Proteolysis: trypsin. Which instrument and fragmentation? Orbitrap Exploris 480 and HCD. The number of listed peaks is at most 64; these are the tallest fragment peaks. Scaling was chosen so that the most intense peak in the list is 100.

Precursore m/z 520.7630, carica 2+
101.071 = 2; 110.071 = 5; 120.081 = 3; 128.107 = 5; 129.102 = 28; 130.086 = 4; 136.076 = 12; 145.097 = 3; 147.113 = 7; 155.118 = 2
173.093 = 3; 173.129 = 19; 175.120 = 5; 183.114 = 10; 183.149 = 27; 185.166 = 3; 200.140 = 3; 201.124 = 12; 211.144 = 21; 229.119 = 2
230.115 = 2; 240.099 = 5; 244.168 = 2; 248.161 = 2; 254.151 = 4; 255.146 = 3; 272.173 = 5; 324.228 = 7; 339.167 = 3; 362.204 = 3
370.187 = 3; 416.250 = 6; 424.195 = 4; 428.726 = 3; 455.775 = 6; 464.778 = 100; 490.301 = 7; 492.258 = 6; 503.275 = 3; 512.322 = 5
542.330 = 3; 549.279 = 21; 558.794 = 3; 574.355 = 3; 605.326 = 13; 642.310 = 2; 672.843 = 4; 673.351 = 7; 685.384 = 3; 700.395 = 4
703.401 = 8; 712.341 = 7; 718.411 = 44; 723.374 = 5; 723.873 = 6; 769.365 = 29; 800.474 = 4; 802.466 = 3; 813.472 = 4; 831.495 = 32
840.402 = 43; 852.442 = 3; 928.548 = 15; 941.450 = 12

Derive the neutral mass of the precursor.
Applying (m/z − 1.00728) × 2 yields 1039.511 Da.

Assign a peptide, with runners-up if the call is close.
VTAGYGGYPR, probability 99%

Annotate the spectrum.
136.076 is Imm-Y; 173.129 is a2; 175.120 is y1; 183.114 is b2-H2O; 201.124 is b2; 230.115 is internal-TAG; 244.168 is a3; 254.151 is b3-H2O; 255.146 is y2-NH3; 272.173 is y2; 492.258 is y4; 549.279 is y5; 712.341 is y6; 840.402 is y8; 941.450 is y9

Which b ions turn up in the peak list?
b2.

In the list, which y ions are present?
y1, y2, y4, y5, y6, y8 and y9.

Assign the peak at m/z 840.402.
At m/z 840.402: y8, corresponding to the last 8 residues (AGYGGYPR), charge 1+.